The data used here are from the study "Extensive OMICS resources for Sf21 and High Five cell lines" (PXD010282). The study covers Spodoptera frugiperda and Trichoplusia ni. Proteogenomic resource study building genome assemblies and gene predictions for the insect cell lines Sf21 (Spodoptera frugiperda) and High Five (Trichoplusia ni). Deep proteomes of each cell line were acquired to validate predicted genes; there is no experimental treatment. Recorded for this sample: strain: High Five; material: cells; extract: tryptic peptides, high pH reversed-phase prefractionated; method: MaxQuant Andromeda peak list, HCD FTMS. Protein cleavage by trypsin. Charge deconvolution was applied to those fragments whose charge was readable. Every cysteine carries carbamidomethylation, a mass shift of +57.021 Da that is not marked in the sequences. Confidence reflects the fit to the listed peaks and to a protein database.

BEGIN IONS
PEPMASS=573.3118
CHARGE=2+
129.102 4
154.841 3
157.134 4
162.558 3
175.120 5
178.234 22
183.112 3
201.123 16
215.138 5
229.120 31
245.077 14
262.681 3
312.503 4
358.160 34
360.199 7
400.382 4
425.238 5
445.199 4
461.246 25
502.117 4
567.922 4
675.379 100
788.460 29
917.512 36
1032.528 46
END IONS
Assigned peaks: {"175.12": "y1", "360.20": "y3", "461.25": "y4", "675.38": "y6", "788.46": "y7", "917.51": "y8", "1032.53": "y9", "229.12": "b2", "358.16": "b3", "201.12": "a2", "215.14": "int. IT", "245.08": "int. DE"}
Likeliest peptide: IDEITLTGQR [0.99]
Modifications: none
Theoretical neutral mass: 1144.6088 Da
Share of listed intensity explained: 84%
Bond coverage: 7 of 9
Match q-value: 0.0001
Protein match: Spectrin alpha chain isoform X1 (LOC113494614, A0A7E5VKL6)
Location: 632-641
Neutral mass: 1144.609 Da